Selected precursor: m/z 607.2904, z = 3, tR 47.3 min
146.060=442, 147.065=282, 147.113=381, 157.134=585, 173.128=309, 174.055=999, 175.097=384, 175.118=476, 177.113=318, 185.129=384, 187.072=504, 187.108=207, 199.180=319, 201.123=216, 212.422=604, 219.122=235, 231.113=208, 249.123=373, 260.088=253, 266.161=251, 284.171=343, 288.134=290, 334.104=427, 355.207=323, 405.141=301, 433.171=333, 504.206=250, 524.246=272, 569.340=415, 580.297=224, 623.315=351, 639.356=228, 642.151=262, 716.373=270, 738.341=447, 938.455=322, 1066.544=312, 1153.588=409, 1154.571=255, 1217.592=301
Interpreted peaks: 147.113 -> y1, 284.171 -> y2, 355.207 -> y3, 569.340 -> y5, 716.373 -> y6, 1217.592 -> y11, 433.171 -> b3, 504.206 -> b4, 266.161 -> y2-18, 1066.544 -> y10-64, 1153.588 -> y11-64
Best hit: VW(diox)DAVSGDELM(ox)TLAHK (85%)
Mods: dioxidation on W2 and oxidation on M11
Formula: C78H122N20O28S
Error: +2.0 ppm
Explained intensity: 26%
Cleavages seen: 8 of 15
Organism: Homo sapiens
Order taken from the database: V1-D3, S6-L10, T12-L13

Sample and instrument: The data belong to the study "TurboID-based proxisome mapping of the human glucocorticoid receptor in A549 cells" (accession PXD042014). This sample is of Homo sapiens origin. Sample conditions: strain: A549; material: cells; extract: streptavidin pull-down of biotinylated proteins. Proteolysis was carried out with trypsin. The instrument in this experiment was Q Exactive HF; ions were fragmented by HCD.